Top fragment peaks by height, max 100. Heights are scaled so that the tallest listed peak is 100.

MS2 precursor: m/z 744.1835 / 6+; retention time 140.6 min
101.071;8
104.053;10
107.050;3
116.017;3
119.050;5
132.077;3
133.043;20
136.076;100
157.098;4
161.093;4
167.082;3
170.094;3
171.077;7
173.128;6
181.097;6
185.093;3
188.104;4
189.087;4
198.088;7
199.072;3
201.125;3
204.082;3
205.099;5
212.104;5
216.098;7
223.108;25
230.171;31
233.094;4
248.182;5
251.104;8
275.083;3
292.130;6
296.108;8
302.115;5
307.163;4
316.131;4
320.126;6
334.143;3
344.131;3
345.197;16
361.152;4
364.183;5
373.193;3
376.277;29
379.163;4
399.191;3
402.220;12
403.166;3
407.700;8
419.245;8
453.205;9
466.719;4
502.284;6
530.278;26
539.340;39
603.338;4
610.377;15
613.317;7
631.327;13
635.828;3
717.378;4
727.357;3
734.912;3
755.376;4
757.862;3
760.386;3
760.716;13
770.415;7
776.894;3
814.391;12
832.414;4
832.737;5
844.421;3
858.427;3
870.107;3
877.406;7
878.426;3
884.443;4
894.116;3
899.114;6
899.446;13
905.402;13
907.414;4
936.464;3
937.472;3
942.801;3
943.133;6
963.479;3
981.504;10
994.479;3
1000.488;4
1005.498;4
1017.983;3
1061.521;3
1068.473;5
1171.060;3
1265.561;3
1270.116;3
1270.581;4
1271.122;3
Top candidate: [TMT6plex]-N[Deamidated]GQTNC[Carbamidomethyl]YQSYSTMSITDC[Carbamidomethyl]RETGSSK[TMT6plex]YPNC[Carbamidomethyl]AYK[TMT6plex] (confidence 0.99)
Mods: a TMT 6/10/11-plex tag on the N-terminus, deamidation on N1, carbamidomethylation on C6, carbamidomethylation on C18, a TMT 6/10/11-plex tag on K25, carbamidomethylation on C29 and a TMT 6/10/11-plex tag on K32; Elemental formula: C178[13C]12H294N47[15N]3O65S4; Monoisotopic mass: 4459.0434 Da; Precursor mass error: +3.1 ppm; Explained intensity: 70%; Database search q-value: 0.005; Neutral mass: 4459.057 Da; Order taken from the database: N5-C6, Q8-Y10, S11-T12, T16-D17, C18-Y26
Peak labels: Q immonium 101.07; M immonium 104.05; C(cam) immonium 133.04; Y immonium 136.08; int ST-CO 161.09; int ST-H2O 171.08; int SI-CO 173.13; int TN-CO 188.10; int ST 189.09; int TN-H2O 198.09; int SI 201.13; int TM-CO 205.10; int PN 212.10; int TN 216.10; int SY-CO 223.11; tag ion 230.17; int TM 233.09; int SY 251.10; int NC[Carbamidomethyl] 275.08; int YQ 292.13; b1 345.20; int YQS-H2O 361.15; y1 376.28; int YQS 379.16; b2 402.22; a3 502.28; b3 530.28; y2 539.34; y3 610.38; b4-H2O 613.32; b4 631.33; b5-H2O 727.36; y15+++ 760.39; y4 770.42; y17+++ 832.41; y18+++ 870.11; a6 877.41; y5 884.44; y19+++ 899.11; y19+++ isotope 899.45; b6 905.40; y20+++ 942.80; y20+++ isotope 943.13; y6 981.50; y22+++ 1005.50; b7 1068.47; b9-H2O 1265.56

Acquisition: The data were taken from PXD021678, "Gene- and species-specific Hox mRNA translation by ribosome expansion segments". Origin (species): Mus musculus. Sample details: strain: C3H/10T1/2; material: cell lysate; extract: 4xS1m aptamer RNA pulldown, RNase A eluate. Digestion enzyme: trypsin. Instrument and fragmentation method: LTQ Orbitrap Elite, HCD.